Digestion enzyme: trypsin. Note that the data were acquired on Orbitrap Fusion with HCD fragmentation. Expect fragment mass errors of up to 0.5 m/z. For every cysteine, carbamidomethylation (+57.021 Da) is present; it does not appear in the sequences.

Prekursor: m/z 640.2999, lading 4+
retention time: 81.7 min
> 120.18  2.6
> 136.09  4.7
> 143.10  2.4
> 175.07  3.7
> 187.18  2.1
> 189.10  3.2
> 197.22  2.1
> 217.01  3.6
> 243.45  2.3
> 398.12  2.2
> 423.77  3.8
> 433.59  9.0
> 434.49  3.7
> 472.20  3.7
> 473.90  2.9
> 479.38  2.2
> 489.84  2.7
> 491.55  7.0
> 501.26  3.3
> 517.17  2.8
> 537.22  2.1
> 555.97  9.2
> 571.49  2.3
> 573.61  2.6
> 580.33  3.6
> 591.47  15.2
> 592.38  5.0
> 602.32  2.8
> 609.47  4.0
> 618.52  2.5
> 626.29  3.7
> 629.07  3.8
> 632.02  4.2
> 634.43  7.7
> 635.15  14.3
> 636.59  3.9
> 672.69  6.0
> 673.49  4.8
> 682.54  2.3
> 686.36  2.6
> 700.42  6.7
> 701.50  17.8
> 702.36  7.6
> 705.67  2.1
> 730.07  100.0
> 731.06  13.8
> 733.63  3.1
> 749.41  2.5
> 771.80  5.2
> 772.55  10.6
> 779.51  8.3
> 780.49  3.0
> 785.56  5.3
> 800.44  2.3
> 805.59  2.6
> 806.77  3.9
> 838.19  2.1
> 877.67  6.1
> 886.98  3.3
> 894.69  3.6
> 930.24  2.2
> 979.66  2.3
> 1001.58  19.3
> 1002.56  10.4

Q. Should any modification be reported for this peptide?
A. No modifications to list.

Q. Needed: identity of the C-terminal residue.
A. It is arginine (R).

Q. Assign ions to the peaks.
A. 730.07 is y13++, 1001.58 is b9, 701.50 is y12++, 591.47 is y10++, 1002.56 is b9 iso1, 555.97 is y9++, 779.51 is y14++, 700.42 is b6, 136.09 is Y immonium, 472.20 is b4, 175.07 is y1, 894.69 is y16++, 189.10 is a2, 930.24 is y17++

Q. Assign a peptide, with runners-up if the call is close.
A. DTVRDIADDVGGYAEDAYDRVSR
Confidence: 99%
Next best: n/a